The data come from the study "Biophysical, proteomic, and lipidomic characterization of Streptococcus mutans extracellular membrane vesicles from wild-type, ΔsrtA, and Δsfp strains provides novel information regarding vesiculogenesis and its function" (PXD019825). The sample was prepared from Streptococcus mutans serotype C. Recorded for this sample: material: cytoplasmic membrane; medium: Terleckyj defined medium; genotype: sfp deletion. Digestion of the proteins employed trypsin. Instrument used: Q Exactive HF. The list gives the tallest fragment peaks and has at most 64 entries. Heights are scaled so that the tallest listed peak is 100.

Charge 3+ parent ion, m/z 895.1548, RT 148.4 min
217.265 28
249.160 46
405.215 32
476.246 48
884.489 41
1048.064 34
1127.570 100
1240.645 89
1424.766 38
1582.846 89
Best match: LYQALVNWLGTAILNEAGELNRPK [90%]
Monoisotopic mass: 2682.4493 Da
Share of listed intensity explained: 95%
Bonds covered: 8 of 23
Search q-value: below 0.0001
Stretches of unproven order: L1-Q3, V6-L9, G10-T11, A12-I13, N15-E16, A17-K24
Marked peaks: 249.160 is a2; 405.215 is b3; 476.246 is b4; 884.489 is y8; 1048.064 is y19++; 1127.570 is y10; 1240.645 is y11; 1424.766 is y13; 1582.846 is y15